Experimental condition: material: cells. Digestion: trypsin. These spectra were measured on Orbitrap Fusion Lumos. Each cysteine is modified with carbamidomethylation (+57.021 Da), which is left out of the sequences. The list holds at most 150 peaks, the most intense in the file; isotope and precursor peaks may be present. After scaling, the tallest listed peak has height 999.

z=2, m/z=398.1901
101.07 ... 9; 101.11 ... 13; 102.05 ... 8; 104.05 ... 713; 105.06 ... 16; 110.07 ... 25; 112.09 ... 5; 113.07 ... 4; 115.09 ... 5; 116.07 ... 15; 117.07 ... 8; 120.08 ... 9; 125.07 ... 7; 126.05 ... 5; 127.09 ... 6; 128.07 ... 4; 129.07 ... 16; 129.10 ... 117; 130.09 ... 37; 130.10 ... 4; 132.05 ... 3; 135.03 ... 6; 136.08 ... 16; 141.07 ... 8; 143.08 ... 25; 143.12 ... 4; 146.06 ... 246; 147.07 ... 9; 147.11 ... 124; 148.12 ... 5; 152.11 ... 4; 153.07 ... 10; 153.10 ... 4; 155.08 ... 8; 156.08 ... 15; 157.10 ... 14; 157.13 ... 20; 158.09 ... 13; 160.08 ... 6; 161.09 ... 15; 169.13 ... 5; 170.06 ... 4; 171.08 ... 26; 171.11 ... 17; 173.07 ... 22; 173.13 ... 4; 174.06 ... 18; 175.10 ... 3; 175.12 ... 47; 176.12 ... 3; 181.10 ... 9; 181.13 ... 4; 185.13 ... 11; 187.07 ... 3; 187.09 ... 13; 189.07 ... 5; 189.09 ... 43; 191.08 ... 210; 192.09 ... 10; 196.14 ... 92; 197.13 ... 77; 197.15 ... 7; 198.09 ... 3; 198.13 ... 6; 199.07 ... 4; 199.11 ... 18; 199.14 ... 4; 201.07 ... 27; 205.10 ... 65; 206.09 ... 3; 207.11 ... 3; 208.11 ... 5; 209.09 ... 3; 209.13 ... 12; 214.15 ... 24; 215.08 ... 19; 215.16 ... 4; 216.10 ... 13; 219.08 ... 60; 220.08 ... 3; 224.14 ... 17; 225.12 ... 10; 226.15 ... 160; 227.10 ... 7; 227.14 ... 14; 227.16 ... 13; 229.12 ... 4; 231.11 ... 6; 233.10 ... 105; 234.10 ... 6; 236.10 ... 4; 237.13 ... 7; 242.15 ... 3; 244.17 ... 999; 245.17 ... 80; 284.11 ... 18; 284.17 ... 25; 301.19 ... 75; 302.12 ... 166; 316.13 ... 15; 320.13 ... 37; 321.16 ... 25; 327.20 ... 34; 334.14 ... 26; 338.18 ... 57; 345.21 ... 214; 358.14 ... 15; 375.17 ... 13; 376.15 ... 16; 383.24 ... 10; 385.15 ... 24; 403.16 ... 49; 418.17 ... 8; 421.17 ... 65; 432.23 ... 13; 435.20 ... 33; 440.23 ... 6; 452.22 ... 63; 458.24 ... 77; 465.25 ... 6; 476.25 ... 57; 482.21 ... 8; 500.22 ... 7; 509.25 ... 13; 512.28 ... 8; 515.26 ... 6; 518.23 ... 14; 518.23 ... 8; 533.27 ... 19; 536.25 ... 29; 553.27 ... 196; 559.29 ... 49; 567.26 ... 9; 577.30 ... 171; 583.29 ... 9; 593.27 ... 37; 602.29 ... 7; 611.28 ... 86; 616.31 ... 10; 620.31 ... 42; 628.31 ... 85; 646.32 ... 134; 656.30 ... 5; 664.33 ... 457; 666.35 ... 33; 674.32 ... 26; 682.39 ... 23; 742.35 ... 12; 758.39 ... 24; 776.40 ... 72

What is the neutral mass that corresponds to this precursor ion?
Multiplying (m/z − 1.00728) by 2 gives a neutral mass of 794.366 Da.

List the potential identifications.
MSTMTPK
Match probability: 0.99

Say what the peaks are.
147.11 → y1
244.17 → y2
345.21 → y3
476.25 → y4
577.30 → y5
664.33 → y6
219.08 → b2
320.13 → b3
129.10 → y1-H2O
130.09 → y1-NH3
226.15 → y2-H2O
227.14 → y2-NH3
327.20 → y3-H2O
458.24 → y4-H2O
559.29 → y5-H2O
646.32 → y6-H2O
201.07 → b2-H2O
302.12 → b3-H2O
191.08 → a2
161.09 → int. ST-CO
171.08 → int. ST-H2O
171.11 → int. TP-CO
181.10 → int. TP-H2O
189.09 → int. ST
199.11 → int. TP
205.10 → int. TM-CO
215.08 → int. TM-H2O
233.10 → int. TM
316.13 → int. TMT-H2O
334.14 → int. TMT
421.17 → int. STMT
101.11 → imm. K
104.05 → imm. M
105.06 → imm. M isotope
130.10 → y1-H2O isotope
148.12 → y1 isotope
192.09 → a2 isotope
220.08 → b2 isotope
227.16 → y2-H2O isotope
234.10 → int. TM isotope
245.17 → y2 isotope

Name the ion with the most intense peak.
At m/z 244.17 the ion is y2, which denotes the last 2 residues (PK), charge 1+.

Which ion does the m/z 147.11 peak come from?
Ion: y1. m/z: 147.11. Corresponds to the last residue (K), charge 1+.